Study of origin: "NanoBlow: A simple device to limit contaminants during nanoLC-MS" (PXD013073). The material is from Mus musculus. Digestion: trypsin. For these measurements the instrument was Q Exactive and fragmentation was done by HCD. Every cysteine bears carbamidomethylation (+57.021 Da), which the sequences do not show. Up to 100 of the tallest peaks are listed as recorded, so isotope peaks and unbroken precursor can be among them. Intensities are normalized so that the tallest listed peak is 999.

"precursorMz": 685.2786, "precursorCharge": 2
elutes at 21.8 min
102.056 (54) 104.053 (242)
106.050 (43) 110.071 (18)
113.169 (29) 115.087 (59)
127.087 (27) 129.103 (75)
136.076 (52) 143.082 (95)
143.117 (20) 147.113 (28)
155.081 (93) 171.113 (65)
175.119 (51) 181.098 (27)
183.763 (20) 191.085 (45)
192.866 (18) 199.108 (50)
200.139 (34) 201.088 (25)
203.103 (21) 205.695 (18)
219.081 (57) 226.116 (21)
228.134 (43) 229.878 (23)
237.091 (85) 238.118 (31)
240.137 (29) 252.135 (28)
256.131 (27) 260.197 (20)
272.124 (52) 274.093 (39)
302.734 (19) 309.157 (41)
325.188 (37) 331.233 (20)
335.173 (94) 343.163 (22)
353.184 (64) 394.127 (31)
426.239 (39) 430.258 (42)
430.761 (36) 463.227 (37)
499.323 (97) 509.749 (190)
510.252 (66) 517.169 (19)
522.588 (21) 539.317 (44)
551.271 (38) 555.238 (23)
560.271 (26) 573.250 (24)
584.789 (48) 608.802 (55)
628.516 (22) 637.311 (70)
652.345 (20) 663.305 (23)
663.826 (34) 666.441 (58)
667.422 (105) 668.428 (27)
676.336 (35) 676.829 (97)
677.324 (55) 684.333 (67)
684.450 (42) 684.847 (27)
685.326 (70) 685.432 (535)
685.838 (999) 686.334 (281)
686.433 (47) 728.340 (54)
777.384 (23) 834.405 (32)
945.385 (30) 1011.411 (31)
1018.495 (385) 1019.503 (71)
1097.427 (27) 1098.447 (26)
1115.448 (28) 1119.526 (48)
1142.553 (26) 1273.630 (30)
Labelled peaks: y1 (106.050) | y2 (237.091) | b2 (143.082) | b3 (272.124) | b4 (343.163) | b6 (573.250) | b9 (945.385) | y2-H2O (219.081) | b6-H2O (555.238) | b11-H2O (1115.448) | a2 (115.087) | imm E (102.056) | imm M (104.053)
Top candidate: AAEATEDQETSMS
P(correct): 99%
Elemental formula: C52H84N14O27S
Calculated monoisotopic mass: 1368.5351 Da
Backbone bonds with an ion: 7 of 12
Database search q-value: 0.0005
Species: Mus musculus
Neutral mass: 1368.543 Da
Stretches of unproven order: T5-E6, D7-E9, T10-S11
Probable co-eluting peptide: PGPTPSGTNVGSSGR, 2+, precursor 685.84. Ions: b2 (155.081) | y1 (175.119) | b3 (252.135) | b4 (353.184) | y5 (463.227) | y7 (676.336) | y8 (777.384) | y9 (834.405) | y11 (1018.495)